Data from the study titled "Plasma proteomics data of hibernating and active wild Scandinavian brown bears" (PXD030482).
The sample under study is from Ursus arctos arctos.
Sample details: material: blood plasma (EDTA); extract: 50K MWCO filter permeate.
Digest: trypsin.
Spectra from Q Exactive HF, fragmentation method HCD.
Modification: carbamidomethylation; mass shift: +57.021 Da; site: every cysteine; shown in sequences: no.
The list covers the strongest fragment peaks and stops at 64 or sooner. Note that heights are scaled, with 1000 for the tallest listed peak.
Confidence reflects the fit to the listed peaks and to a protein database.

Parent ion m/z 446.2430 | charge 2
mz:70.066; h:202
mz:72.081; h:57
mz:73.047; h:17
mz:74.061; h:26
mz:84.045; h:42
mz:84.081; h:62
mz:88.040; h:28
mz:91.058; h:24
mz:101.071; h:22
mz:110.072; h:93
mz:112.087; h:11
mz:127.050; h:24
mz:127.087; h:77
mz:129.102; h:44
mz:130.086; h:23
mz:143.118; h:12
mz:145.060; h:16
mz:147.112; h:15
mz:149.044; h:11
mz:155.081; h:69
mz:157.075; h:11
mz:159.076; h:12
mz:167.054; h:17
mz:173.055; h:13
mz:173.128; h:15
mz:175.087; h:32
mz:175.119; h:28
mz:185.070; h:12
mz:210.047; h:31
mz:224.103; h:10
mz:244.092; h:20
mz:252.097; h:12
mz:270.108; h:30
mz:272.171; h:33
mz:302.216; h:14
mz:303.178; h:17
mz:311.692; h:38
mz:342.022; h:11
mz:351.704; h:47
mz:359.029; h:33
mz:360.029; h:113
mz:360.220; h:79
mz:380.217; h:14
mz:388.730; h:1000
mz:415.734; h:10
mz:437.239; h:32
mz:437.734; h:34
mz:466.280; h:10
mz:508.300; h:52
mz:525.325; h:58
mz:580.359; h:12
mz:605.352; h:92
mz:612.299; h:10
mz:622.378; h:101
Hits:
1. DGPPPRPR (confident)
Modified residues: none; Molecular formula: C38H62N14O11; Calculated monoisotopic mass: 890.4722 Da; Mass error: -0.9 ppm; Share of listed intensity explained: 71%; Bonds covered: 6 of 7
Ion assignments: 70.07 immonium P, 88.04 a1, 112.09 immonium R-NH3, 127.09 GP-CO internal, 145.06 a2, 155.08 GP internal, 173.06 b2, 175.12 y1, 252.10 b3-H2O, 270.11 b3, 272.17 y2, 303.18 y5-NH3(2+), 311.69 y5(2+), 351.70 y6-NH3(2+), 360.22 y6(2+), 380.22 y7-NH3(2+), 388.73 y7(2+), 437.24 p-H2O(2+), 437.73 p-NH3(2+), 508.30 y4-NH3, 525.33 y4, 605.35 y5-NH3, 622.38 y5